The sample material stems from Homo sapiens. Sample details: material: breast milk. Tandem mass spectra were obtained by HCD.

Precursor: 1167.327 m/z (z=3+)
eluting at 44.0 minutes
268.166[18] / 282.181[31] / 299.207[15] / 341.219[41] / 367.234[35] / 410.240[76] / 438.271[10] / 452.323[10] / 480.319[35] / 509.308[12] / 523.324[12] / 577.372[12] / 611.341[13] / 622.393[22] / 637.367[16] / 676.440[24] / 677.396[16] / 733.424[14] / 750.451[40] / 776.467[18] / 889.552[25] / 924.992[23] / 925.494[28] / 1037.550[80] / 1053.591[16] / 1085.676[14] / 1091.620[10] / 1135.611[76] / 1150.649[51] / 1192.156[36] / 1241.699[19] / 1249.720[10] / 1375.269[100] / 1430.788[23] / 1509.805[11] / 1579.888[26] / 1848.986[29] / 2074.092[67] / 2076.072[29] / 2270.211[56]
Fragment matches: 268.166 (internal PAV), 282.181 (internal PLA), 341.219 (b3), 367.234 (internal PAVV), 410.240 (internal PLAQ), 438.271 (b4), 480.319 (internal PAVVL), 577.372 (internal PAVVLP), 611.341 (y5), 622.393 (b6), 733.424 (b7-NH3), 750.451 (b7), 924.992 (y16²⁺), 925.494 (y8), 1037.550 (y18²⁺), 1053.591 (y9), 1135.611 (y20²⁺), 1150.649 (y10), 1192.156 (y21²⁺), 1241.699 (y22²⁺), 1249.720 (y11), 1375.269 (y25²⁺), 1430.788 (y26-NH3²⁺), 1509.805 (y13), 1579.888 (y29²⁺), 1848.986 (y16), 2074.092 (y18), 2270.211 (y20)
Match: NILPLAQPAVVLPVPQPEIMEVPKAKDTVYTK with an M+1 precursor
P(correct): 90%
Formula: C162H268N38O45S; Measured neutral mass: 3498.959 Da (M+1 peak); Order not fixed by the main ion series: N1-L3, L5-A6, P8-V10, P13-V14, P15-Q16, P17-I19, M20-E21, A25-D27, T28-K32